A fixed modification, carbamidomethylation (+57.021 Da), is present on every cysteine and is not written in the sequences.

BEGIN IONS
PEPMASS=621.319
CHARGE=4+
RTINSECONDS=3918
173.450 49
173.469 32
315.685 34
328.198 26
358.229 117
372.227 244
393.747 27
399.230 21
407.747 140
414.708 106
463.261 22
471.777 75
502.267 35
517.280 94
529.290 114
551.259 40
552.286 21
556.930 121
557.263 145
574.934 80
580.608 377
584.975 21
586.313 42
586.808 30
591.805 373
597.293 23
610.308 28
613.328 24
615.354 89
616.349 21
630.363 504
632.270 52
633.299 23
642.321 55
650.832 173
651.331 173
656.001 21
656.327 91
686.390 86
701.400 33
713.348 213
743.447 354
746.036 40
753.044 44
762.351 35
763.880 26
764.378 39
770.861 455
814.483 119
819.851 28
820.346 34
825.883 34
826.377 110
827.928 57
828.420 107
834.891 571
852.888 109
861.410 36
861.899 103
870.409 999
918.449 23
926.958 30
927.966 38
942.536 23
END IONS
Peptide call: KPYQLIAQDNEPEKPVADSE[Dehydrated]TK [40%]; alternatively KPYQLIAQDNEPEKPVAD[Dehydrated]SETK [25%]; alternatively KPYQLIAQDNEPEKPVADSET[Dehydrated]K [15%]; alternatively KPYQLIAQDNEPEKPVADS[Dehydrated]ETK [10%]
Positional isomers that this scan does not fully resolve.
Protein match: Excitatory amino acid transporter 1 (Slc1a3, P56564)
Fragment annotation (top candidate):
| m/z | ion |
|---|---|
| 870.409 | y16^2 |
| 834.891 | y15^2 |
| 630.363 | b5 |
| 770.861 | y14^2 |
| 580.608 | y16^3 |
| 591.805 | y11^2 |
| 743.447 | b6 |
| 372.227 | b6^2 |
| 713.348 | y13^2 |
| 650.832 | b11^2 |
| 651.331 | b11^2 M+1 |
| 557.263 | y15^3 M+1 |
| 407.747 | b7^2 |
| 556.930 | y15^3 |
| 814.483 | b7 |
| 529.290 | b9^2 |
| 826.377 | y15-17^2 |
| 828.420 | y8 |
| 414.708 | y8^2 |
| 861.899 | y16-17^2 |
| 517.280 | b4 |
| 656.327 | y12^2 |
| 615.354 | int. PYQLI |
| 686.390 | int. PYQLIA |
| 471.777 | b8^2 |
| 827.928 | b14^2 |
| 642.321 | b11-17^2 |
| 753.044 | y20^3 |
| 586.313 | b10^2 |
| 764.378 | b13^2 M+1 |
| 861.410 | y16-18^2 |
| 762.351 | y14-17^2 |
| 502.267 | int. PYQL |
| 315.685 | b5^2 |
| 825.883 | y15-18^2 |
| 926.958 | y17^2 |
| 763.880 | b13^2 |
| 942.536 | b8 |
| 918.449 | y17-17^2 |
| 463.261 | b8-17^2 |
| 656.001 | y18^3 |
| 399.230 | b7-17^2 |
| 552.286 | b14^3 |

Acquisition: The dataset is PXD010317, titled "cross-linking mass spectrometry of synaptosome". In terms of species, the sample is from Mus musculus. Synaptosomes/microsomes isolated by sucrose-gradient centrifugation, cross-linked with 1 mM DSSO, reduced, alkylated, Lys-C/trypsin digested, SCX fractionated; C18 reversed-phase LC on Orbitrap with CID-MS2-MS3-ETD-MS2 acquisition. Sample conditions: run type: fraction series; strain: C57BL/6; material: cerebellum; extract: synaptosome fraction; treatment: DSSO cross-linking; fraction: SCX fraction 18. The proteins had been digested by trypsin. Acquisition details: instrument LTQ Orbitrap Elite, fragmentation CID.